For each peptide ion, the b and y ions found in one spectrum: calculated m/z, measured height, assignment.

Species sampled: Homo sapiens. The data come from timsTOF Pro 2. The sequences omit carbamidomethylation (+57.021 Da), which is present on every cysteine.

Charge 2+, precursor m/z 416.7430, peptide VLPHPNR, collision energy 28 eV
289.162 : 15 = y2
386.215 : 100 = y3
523.274 : 65 = y4
620.326 : 90 = y5
733.410 : 14 = y6

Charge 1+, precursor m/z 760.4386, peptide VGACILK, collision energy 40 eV
260.197 : 12 = y2
373.281 : 26 = y3
388.165 : 100 = b4
501.249 : 74 = b5
533.312 : 20 = y4
614.333 : 29 = b6

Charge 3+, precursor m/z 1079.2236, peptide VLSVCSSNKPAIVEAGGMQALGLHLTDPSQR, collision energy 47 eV
300.192 : 34 = b3
477.244 : 75 = y8^2
487.262 : 100 = y4
559.291 : 14 = b5
562.296 : 77 = y10^2
812.417 : 42 = y15^2
816.421 : 37 = y7
953.480 : 14 = y8
1057.043 : 54 = b21^2
1082.563 : 73 = y21^2
1123.585 : 17 = y10
1131.089 : 66 = y22^2
1210.625 : 34 = b24^2
1267.167 : 14 = b25^2
1295.674 : 55 = y25^2
1375.204 : 39 = b27^2
1435.765 : 31 = y13

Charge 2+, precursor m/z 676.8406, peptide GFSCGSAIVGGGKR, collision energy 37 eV
205.097 : 28 = b2
292.129 : 31 = b3
360.235 : 24 = y3
417.257 : 74 = y4
452.160 : 73 = b4
474.278 : 73 = y5
573.347 : 100 = y6
596.213 : 14 = b6
667.250 : 27 = b7
686.431 : 67 = y7
757.468 : 46 = y8
844.500 : 53 = y9
901.521 : 48 = y10
1061.552 : 53 = y11
1148.584 : 62 = y12

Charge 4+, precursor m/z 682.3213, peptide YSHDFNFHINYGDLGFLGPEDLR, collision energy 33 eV
288.203 : 63 = y2
315.166 : 22 = y5^2
400.219 : 48 = y7^2
403.230 : 40 = y3
503.188 : 27 = b4
524.717 : 36 = b8^2
532.273 : 39 = y4
629.325 : 15 = y5
638.281 : 31 = b10^2
650.257 : 10 = b5
686.347 : 100 = y6
719.812 : 30 = b11^2
764.300 : 30 = b6
799.431 : 67 = y7
805.837 : 39 = b13^2
862.379 : 60 = b14^2
890.889 : 45 = b15^2
964.424 : 67 = b16^2
1003.521 : 11 = y9
1048.427 : 8 = b8
1161.511 : 8 = b9

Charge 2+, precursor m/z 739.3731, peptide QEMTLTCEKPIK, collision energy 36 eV
258.108 : 25 = b2
260.197 : 32 = y2
357.250 : 100 = y3
389.149 : 42 = b3
485.345 : 59 = y4
490.197 : 61 = b4
603.281 : 17 = b5
614.387 : 41 = y5
704.328 : 48 = b6
774.418 : 20 = y6
875.466 : 98 = y7
988.550 : 38 = y8
993.402 : 23 = b8
1089.597 : 31 = y9
1220.638 : 57 = y10
1331.633 : 7 = b11

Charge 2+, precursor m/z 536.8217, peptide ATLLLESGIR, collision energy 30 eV
512.344 : 62 = b5
561.299 : 100 = y5
674.383 : 74 = y6
787.467 : 30 = y7
900.551 : 13 = y8

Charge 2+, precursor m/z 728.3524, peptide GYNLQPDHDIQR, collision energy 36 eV
335.135 : 83 = b3
416.262 : 92 = y3
448.219 : 45 = b4
531.289 : 43 = y4
668.347 : 89 = y5
880.427 : 100 = y7
1008.486 : 75 = y8

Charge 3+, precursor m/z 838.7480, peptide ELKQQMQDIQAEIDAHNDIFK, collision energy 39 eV
294.181 : 27 = y2
371.229 : 69 = b3
387.201 : 54 = y6^2
422.719 : 79 = y7^2
480.233 : 46 = y8^2
499.287 : 22 = b4
501.240 : 22 = b8^2
536.775 : 60 = y9^2
657.330 : 43 = b11^2
773.394 : 54 = y6
835.906 : 100 = b14^2
944.449 : 22 = y16^2
959.458 : 51 = y8
996.976 : 74 = b17^2
1001.472 : 11 = b8
1008.478 : 89 = y17^2
1072.507 : 30 = y18^2
1114.556 : 48 = b9
1136.555 : 24 = y19^2
1201.585 : 21 = y10
1272.622 : 14 = y11
1442.694 : 11 = b12

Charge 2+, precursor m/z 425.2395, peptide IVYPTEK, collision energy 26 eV
276.155 : 40 = y2
377.203 : 55 = y3
474.256 : 100 = y4
637.319 : 60 = y5
736.388 : 47 = y6